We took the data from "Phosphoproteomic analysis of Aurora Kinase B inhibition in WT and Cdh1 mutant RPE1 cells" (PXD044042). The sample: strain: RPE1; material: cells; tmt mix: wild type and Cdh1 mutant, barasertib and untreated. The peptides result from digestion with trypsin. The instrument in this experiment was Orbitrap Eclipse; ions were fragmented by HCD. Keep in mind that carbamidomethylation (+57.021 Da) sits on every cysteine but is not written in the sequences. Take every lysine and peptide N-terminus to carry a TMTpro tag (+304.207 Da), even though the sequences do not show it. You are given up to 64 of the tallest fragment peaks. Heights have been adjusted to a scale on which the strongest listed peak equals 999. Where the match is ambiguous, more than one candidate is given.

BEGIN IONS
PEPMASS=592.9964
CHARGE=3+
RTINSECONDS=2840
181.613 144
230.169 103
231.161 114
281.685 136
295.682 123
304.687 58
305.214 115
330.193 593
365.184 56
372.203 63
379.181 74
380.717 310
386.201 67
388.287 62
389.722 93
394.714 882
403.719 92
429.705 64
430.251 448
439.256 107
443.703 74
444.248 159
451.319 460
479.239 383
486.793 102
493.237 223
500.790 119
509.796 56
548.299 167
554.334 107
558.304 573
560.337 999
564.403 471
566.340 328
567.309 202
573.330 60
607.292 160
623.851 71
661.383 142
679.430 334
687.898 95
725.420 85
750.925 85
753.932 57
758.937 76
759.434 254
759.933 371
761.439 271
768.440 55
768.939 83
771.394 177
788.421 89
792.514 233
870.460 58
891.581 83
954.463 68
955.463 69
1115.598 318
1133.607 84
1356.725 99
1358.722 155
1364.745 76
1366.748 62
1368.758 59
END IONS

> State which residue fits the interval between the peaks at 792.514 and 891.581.
Peak-to-peak difference 99.067; matches valine (V), residue mass 99.068.

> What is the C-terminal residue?
Lysine (K).

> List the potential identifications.
RES[Phospho]EVLDLK (confidence 99%)

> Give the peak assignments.
y1 at 451.319, y2 at 564.403, y3 at 679.430, y4 at 792.514, y5 at 891.581, b1++ at 231.161, b2++ at 295.682, b3++ at 379.181, b4++ at 443.703, b5++ at 493.237, b7++ at 607.292, b2-NH3 at 573.330, b3-H3PO4++ at 330.193, b4-H3PO4 at 788.421, b4-H3PO4++ at 394.714, b5-H3PO4++ at 444.248, b6-H3PO4++ at 500.790, b7-H3PO4 at 1115.598, b7-H3PO4++ at 558.304, p-H3PO4+++ at 560.337, whole tag at 305.214

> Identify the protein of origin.
Pericentrin (PCNT, O95613), residues 1651 to 1659.

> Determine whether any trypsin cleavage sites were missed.
The number of missed sites is 1: after R1.

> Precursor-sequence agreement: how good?
The calculated m/z equals 592.9966; accordingly, the error equals -0.3 ppm.